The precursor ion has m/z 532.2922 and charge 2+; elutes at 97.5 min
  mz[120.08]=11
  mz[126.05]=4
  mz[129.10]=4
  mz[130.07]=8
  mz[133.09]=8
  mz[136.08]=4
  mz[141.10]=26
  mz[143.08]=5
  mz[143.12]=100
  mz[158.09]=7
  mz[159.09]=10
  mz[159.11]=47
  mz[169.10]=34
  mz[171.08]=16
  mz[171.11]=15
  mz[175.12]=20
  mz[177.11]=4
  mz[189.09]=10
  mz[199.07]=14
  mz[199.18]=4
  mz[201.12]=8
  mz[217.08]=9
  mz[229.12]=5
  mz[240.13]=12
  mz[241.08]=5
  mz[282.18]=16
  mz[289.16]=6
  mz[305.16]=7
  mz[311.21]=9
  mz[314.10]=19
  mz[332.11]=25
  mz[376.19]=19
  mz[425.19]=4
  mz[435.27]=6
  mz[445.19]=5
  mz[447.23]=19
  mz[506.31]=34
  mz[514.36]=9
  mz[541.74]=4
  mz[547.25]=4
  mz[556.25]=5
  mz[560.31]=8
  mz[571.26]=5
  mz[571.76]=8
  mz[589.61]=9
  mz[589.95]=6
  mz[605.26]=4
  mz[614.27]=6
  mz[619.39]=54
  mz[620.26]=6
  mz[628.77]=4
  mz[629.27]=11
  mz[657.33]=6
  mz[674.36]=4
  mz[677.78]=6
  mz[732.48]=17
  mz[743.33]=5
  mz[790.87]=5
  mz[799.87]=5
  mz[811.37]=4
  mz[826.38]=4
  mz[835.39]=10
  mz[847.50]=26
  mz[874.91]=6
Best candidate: DTDILALFR, low; DTDLLALFR, low
Neutral mass: 1062.570 Da
Interpreted peaks for the leading candidate:
m/z 120.08: imm. F
m/z 158.09: y1-NH3
m/z 175.12: y1
m/z 189.09: a2
m/z 199.07: b2-H2O
m/z 217.08: b2
m/z 305.16: y2-NH3
m/z 314.10: b3-H2O
m/z 332.11: b3
m/z 435.27: y3
m/z 445.19: b4
m/z 506.31: y4
m/z 619.39: y5
m/z 732.48: y6
m/z 847.50: y7

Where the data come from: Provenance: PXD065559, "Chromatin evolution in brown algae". Experimental condition: organism: Undaria pinnatifida; medium: Provasoli enriched seawater; extract: acid-extracted histones, in-gel trypsin digest; method: Orbitrap Astral, data-dependent acquisition. enzyme=trypsin. Note that fragmentation was by HCD.